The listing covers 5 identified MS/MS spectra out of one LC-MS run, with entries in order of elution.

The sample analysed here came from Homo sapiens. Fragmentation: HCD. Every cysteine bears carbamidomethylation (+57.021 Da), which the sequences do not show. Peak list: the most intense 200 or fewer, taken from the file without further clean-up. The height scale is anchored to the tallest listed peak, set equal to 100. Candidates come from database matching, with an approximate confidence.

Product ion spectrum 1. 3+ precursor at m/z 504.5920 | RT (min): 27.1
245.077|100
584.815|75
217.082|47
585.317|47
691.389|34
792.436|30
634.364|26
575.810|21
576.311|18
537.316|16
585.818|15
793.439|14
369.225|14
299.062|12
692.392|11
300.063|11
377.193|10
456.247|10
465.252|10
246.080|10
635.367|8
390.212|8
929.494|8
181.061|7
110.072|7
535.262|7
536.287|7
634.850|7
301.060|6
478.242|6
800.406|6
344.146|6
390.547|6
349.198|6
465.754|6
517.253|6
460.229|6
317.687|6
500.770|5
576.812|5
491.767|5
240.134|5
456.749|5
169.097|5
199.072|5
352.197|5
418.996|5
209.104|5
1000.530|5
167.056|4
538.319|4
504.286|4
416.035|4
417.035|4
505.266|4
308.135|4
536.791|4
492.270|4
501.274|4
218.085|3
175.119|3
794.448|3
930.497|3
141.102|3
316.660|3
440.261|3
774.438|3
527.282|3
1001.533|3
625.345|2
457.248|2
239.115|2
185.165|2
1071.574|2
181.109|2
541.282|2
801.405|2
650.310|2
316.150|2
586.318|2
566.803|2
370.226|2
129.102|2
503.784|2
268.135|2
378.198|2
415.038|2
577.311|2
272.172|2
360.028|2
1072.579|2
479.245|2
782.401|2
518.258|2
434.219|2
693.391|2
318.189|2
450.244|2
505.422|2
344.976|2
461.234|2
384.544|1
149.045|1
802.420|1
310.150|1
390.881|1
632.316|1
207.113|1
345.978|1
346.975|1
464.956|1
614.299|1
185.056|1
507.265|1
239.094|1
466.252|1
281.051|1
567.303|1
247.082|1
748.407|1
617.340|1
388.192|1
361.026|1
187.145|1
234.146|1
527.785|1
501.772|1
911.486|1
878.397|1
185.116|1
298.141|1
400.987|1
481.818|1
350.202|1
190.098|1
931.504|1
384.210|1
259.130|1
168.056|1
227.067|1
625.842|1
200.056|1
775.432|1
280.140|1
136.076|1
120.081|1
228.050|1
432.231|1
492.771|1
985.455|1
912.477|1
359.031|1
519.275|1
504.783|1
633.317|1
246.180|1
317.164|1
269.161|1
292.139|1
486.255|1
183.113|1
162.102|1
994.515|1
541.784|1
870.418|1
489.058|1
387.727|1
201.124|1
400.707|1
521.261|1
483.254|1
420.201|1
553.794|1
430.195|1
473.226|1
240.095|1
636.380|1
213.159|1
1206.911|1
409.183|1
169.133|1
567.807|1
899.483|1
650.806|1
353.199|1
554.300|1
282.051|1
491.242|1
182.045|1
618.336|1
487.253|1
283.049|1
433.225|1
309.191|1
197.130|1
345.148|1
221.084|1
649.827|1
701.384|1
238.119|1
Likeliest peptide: DEVPAAHTGPPAPPR
Probability correct: 99%
Modifications: none
Molecular formula: C66H102N20O21
Calculated mass: 1510.7528 Da
Mass error: +0.9 ppm
Explained intensity: 79%
Ion assignments:
b2	245.077
y12(2+)	584.815
a2	217.082
y12(2+) 13C	585.317
y7	691.389
y8	792.436
y6	634.364
y12-H2O(2+)	575.810
y12-H2O(2+) 13C	576.311
y5	537.316
y12(2+) 13C2	585.818
y8 13C	793.439
y3	369.225
y7 13C	692.392
internal PAAH	377.193
y9-H2O(2+)	456.247
y9(2+)	465.252
b2 13C	246.080
y6 13C	635.367
y12(3+)	390.212
y9	929.494
Imm-H	110.072
internal PAAHTG	535.262
y11(2+)	536.287
internal PAAHT	478.242
b3	344.146
y12(3+) 13C	390.547
y9(2+) 13C	465.754
y6(2+)	317.687
y10(2+)	500.770
y12-H2O(2+) 13C2	576.812
y10-H2O(2+)	491.767
internal PAA	240.134
y9-H2O(2+) 13C	456.749
internal PA	169.097
y3-NH3	352.197
internal AH	209.104
y10	1000.530
y5 13C	538.319
y11(2+) 13C	536.791
y10-H2O(2+) 13C	492.270
y10(2+) 13C	501.274
a2 13C	218.085
y1	175.119
y8 13C2	794.448
y9 13C	930.497
internal PA-CO	141.102
y4	440.261
y11-H2O(2+)	527.282
y10 13C	1001.533
y13-H2O(2+)	625.345
y9-H2O(2+) 13C2	457.248
internal HT	239.115
y11	1071.574
internal AH-CO	181.109
a3	316.150
y12(2+) 13C3	586.318
y3 13C	370.226
internal PAAH 13C	378.198
y12-H2O(2+) 13C3	577.311
y2	272.172
y11 13C	1072.579
internal PAAHT 13C	479.245
y7 13C2	693.391
y6(2+) 13C	318.189
internal AHT	310.150
y12(3+) 13C2	390.881
y14(3+)	466.252
b2 13C2	247.082
y6-NH3	617.340
y11-H2O(2+) 13C	527.785
y10(2+) 13C2	501.772
y9-H2O	911.486
b9	878.397
y3(2+)	185.116
y9 13C2	931.504
b2-H2O	227.067
y13-H2O(2+) 13C	625.842
internal AAH	280.140
y10-H2O(2+) 13C2	492.771
y9-NH3	912.477
y5(2+)	269.161
internal AHT-H2O	292.139
internal VP-CO	169.133
y3-NH3 13C	353.199
internal VP	197.130
b3 13C	345.148

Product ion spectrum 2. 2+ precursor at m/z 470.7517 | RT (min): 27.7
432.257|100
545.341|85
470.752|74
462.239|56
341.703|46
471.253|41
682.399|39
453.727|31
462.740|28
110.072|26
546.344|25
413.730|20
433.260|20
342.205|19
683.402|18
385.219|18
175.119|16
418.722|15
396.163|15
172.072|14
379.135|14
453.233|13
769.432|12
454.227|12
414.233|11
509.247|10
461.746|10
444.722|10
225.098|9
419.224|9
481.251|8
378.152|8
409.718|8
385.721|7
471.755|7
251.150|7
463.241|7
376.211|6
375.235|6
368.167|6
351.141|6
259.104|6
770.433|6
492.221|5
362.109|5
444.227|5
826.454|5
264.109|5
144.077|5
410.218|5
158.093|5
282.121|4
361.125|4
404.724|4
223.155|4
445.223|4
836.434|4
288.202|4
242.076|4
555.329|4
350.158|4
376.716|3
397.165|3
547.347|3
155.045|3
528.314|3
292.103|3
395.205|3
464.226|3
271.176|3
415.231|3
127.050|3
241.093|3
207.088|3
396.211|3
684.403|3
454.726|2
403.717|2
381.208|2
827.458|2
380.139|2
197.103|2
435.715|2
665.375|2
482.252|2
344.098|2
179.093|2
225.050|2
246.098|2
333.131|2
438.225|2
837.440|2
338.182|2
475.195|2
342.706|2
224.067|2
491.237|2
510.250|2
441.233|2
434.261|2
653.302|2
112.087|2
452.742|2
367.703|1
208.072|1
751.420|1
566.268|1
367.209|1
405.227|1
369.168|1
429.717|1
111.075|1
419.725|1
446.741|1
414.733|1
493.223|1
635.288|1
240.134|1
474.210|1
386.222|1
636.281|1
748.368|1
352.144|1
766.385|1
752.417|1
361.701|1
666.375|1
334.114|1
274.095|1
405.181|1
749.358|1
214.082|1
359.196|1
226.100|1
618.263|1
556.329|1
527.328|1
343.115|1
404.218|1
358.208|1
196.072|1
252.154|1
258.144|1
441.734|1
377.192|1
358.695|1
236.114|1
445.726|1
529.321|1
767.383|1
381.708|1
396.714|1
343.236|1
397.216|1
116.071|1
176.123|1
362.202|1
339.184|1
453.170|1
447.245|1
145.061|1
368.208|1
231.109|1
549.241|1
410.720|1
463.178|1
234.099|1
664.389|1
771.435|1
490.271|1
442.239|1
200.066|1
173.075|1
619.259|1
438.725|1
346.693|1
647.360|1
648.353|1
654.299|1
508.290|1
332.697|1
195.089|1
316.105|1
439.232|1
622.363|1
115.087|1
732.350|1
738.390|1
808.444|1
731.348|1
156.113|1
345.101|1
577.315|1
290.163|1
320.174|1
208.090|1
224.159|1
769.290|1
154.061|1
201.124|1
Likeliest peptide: NGSHLGSLR
Probability correct: 99%
Modifications: none
Molecular formula: C38H65N15O13
Calculated mass: 939.4886 Da
Mass error: +0.2 ppm
Explained intensity: 81%
Ion assignments:
y4	432.257
y5	545.341
parent(2+)	470.752
parent-NH3(2+)	462.239
y6(2+)	341.703
parent(2+) 13C	471.253
y6	682.399
parent-NH3(2+) 13C	462.740
Imm-H	110.072
y5 13C	546.344
y8(2+)	413.730
y4 13C	433.260
y6(2+) 13C	342.205
y6 13C	683.402
y7(2+)	385.219
y1	175.119
b4	396.163
b2	172.072
b4-NH3	379.135
y7	769.432
y8(2+) 13C	414.233
b5	509.247
parent-H2O(2+)	461.746
internal SH	225.098
a5	481.251
b4-H2O	378.152
y7(2+) 13C	385.721
parent(2+) 13C2	471.755
internal HL	251.150
parent-NH3(2+) 13C2	463.241
y7-H2O(2+)	376.211
y3	375.235
a4	368.167
b3	259.104
y7 13C	770.433
b5-NH3	492.221
y8	826.454
internal GSH-H2O	264.109
a2	144.077
y1-NH3	158.093
internal GSH	282.121
y8-H2O(2+)	404.724
internal HL-CO	223.155
y2	288.202
b3-NH3	242.076
y7-H2O(2+) 13C	376.716
b4 13C	397.165
y5 13C2	547.347
b2-NH3	155.045
y5-NH3	528.314
internal GSHL	395.205
y2-NH3	271.176
y4-NH3	415.231
internal GS-H2O	127.050
b3-H2O	241.093
internal SH-H2O	207.088
y6 13C2	684.403
y8 13C	827.458
b4-NH3 13C	380.139
internal SH-CO	197.103
y6-NH3	665.375
a5 13C	482.252
internal SHL	338.182
y6(2+) 13C2	342.706
b5-H2O	491.237
b5 13C	510.250
y4 13C2	434.261
b7	653.302
Imm-R-NH3	112.087
y7-H2O	751.420
b6	566.268
y8-H2O(2+) 13C	405.227
a4 13C	369.168
Imm-H 13C	111.075
y8(2+) 13C2	414.733
b5-NH3 13C	493.223
b7-H2O	635.288
internal LGS-H2O	240.134
y7(2+) 13C2	386.222
b7-NH3	636.281
b8-H2O	748.368
b8	766.385
y7-H2O 13C	752.417
y6-NH3 13C	666.375
b8-NH3	749.358
internal SH 13C	226.100
y5-H2O	527.328
y3-NH3	358.208
internal HL 13C	252.154
internal LGS	258.144
y5-NH3 13C	529.321
b8 13C	767.383
y1 13C	176.123
internal SHL 13C	339.184
internal GS	145.061
a3	231.109
b6-NH3	549.241
y6-H2O	664.389
y7 13C2	771.435
b2 13C	173.075
b7 13C	654.299
y6-H2O(2+)	332.697
a8	738.390
y8-H2O	808.444
internal SHL-H2O	320.174
internal SH-H2O 13C	208.090
internal HL-CO 13C	224.159
b2-H2O	154.061
internal SL	201.124

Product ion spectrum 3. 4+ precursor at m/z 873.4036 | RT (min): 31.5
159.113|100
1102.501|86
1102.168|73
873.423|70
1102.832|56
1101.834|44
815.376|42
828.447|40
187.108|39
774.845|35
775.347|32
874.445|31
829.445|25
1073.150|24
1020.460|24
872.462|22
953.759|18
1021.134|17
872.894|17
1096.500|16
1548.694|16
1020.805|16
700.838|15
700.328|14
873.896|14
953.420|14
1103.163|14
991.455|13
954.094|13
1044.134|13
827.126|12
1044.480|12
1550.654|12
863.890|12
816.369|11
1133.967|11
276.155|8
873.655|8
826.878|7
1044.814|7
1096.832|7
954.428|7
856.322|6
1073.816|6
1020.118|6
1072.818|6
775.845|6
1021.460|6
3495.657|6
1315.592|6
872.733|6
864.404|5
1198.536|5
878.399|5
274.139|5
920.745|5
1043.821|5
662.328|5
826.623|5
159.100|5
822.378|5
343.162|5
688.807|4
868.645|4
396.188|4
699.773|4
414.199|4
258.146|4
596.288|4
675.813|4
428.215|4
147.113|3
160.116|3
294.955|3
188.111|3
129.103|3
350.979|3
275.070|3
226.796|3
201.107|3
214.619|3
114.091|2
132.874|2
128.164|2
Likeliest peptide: SVSSASLVEVHKSEENEEPMETDQNAKEEEK picked at isotope +1
Probability correct: 85%
Modifications: none
Molecular formula: C142H229N39O61S
Calculated mass: 3488.5737 Da
Explained intensity: 55%
Ion assignments:
a2	159.113
y29(3+) 13C2	1102.501
y29(3+) 13C	1102.168
y29(3+) 13C3	1102.832
y29(3+)	1101.834
b2	187.108
y13(2+)	774.845
y13(2+) 13C	775.347
y28(3+) 13C	1073.150
y26(3+) 13C	1020.460
y24(3+) 13C	953.759
y13	1548.694
y24(3+)	953.420
y24(3+) 13C2	954.094
y29(4+) 13C2	827.126
y2	276.155
y29(4+) 13C	826.878
y24(3+) 13C3	954.428
y26(3+)	1020.118
y28(3+)	1072.818
y13(2+) 13C2	775.845
y22(2+)	1315.592
b3	274.139
y27(3+)	1043.821
y5	662.328
y29(4+)	826.623
b4-H2O	343.162
parent-H2O(4+)	868.645
b5-H2O	414.199
y2-H2O	258.146
y10(2+)	596.288
y1	147.113
a2 13C	160.116
b2 13C	188.111
y1-H2O	129.103

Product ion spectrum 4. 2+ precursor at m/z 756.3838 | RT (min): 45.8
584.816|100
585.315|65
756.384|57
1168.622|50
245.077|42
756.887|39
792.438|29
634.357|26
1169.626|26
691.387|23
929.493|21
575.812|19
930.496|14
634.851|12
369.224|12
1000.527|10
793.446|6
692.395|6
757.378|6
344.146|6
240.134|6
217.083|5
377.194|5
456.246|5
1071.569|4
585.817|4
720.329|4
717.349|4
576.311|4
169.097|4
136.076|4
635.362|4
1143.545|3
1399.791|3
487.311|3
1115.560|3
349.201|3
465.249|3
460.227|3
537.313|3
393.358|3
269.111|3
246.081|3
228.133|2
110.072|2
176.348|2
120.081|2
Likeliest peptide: DEVPAAHTGPPAPPR
Probability correct: 99%
Modifications: none
Molecular formula: C66H102N20O21
Calculated mass: 1510.7528 Da
Mass error: +0.1 ppm
Explained intensity: 87%
Ion assignments:
y12(2+)	584.816
y12(2+) 13C	585.315
parent(2+)	756.384
y12	1168.622
b2	245.077
parent(2+) 13C	756.887
y8	792.438
y12 13C	1169.626
y7	691.387
y9	929.493
y12-H2O(2+)	575.812
y9 13C	930.496
y3	369.224
y10	1000.527
y8 13C	793.446
y7 13C	692.395
b3	344.146
internal PAA	240.134
a2	217.083
internal PAAH	377.194
y9-H2O(2+)	456.246
y11	1071.569
y12(2+) 13C2	585.817
b7	720.329
y12-H2O(2+) 13C	576.311
internal PA	169.097
b12	1143.545
y9(2+)	465.249
y5	537.313
b2 13C	246.081
Imm-H	110.072

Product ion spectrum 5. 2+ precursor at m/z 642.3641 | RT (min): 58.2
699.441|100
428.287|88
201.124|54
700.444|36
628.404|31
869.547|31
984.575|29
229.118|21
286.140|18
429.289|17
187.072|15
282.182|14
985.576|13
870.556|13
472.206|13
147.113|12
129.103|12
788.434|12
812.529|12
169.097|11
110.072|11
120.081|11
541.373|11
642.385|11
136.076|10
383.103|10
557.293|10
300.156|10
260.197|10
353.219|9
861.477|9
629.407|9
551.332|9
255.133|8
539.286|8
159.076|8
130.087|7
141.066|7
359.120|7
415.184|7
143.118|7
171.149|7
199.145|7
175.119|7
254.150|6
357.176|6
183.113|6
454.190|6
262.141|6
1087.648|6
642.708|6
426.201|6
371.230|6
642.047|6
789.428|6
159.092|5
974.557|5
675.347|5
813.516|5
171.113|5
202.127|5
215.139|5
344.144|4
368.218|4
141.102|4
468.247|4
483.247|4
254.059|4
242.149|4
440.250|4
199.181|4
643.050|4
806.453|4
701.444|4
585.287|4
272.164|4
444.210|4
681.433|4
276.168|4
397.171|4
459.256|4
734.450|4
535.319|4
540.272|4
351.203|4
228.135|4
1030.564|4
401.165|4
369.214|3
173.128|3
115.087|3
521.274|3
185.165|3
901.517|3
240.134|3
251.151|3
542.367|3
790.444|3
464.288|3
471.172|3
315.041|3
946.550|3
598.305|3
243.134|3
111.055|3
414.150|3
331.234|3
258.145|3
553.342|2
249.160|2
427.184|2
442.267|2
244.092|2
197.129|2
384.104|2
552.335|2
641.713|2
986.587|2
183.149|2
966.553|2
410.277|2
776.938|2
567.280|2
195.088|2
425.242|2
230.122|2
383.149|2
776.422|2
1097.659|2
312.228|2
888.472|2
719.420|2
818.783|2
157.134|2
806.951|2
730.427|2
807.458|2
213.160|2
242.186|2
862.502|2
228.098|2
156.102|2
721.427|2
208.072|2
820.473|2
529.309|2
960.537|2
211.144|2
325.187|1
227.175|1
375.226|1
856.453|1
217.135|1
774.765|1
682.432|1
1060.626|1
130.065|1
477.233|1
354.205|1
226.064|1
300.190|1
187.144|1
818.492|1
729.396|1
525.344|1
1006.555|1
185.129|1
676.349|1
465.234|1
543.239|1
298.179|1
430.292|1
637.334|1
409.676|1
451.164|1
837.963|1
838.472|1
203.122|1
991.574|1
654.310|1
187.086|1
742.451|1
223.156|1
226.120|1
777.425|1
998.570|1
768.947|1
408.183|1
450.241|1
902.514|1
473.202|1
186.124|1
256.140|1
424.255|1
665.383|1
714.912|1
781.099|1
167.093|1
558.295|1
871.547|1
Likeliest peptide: ADLDGIASLPALK
Probability correct: 99%
Modifications: none
Molecular formula: C57H98N14O19
Calculated mass: 1282.7133 Da
Mass error: +0.3 ppm
Explained intensity: 62%
Ion assignments:
y7	699.441
y4	428.287
internal SL	201.124
y7 13C	700.444
y6	628.404
y9	869.547
y10	984.575
internal DL	229.118
internal LDG	286.140
y4 13C	429.289
b2	187.072
internal LPA	282.182
y10 13C	985.576
y9 13C	870.556
b5	472.206
y1	147.113
y1-H2O	129.103
y8	812.529
internal PA	169.097
y5	541.373
a6	557.293
b3	300.156
y2	260.197
y6 13C	629.407
a2	159.076
y1-NH3	130.087
b4	415.184
internal GI-CO	143.118
internal DGIA	357.176
internal SL-H2O	183.113
b5-H2O	454.190
internal GI	171.113
internal SL 13C	202.127
internal DLD	344.144
internal PA-CO	141.102
internal GIA	242.149
y7 13C2	701.444
b6	585.287
a3	272.164
a5	444.210
y7-H2O	681.433
b4-H2O	397.171
internal DLDG	401.165
internal ASLP	369.214
internal SL-CO	173.128
y3	331.234
y10 13C2	986.587
internal LP-CO	183.149
y4-H2O	410.277
b6-H2O	567.280
internal DL 13C	230.122
y11	1097.659
internal IA-CO	157.134
y2-H2O	242.186
internal LP	211.144
y7-H2O 13C	682.432
internal IA	185.129
internal SLP	298.179
y4 13C2	430.292
a6 13C	558.295